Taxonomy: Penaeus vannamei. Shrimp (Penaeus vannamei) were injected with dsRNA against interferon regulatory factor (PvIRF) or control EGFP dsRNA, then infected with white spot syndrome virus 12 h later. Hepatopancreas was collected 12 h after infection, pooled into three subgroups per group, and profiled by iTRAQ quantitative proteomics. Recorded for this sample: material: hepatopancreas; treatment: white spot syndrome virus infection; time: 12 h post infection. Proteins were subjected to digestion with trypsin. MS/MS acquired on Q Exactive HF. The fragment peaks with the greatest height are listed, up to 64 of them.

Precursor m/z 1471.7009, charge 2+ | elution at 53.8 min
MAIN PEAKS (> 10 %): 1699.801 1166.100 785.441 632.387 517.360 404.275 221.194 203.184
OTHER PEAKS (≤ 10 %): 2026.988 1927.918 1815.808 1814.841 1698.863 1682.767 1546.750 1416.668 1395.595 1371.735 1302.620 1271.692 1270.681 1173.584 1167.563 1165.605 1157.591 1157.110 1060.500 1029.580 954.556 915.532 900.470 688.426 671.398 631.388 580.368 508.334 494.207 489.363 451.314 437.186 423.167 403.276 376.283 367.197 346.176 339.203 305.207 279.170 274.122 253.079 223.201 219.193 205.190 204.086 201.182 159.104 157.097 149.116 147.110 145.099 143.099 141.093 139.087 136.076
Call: LC[Carbamidomethyl]YVALDFEEEMATSTQSSSLEK[iTRAQ8plex]
Estimated confidence: uncertain, 60%
Assignments:
y1: 451.31
y2: 580.37
y6: 954.56
y9: 1270.68
y10: 1371.74
b2: 274.12
b3: 437.19
y14-NH3: 1814.84
immonium Y: 136.08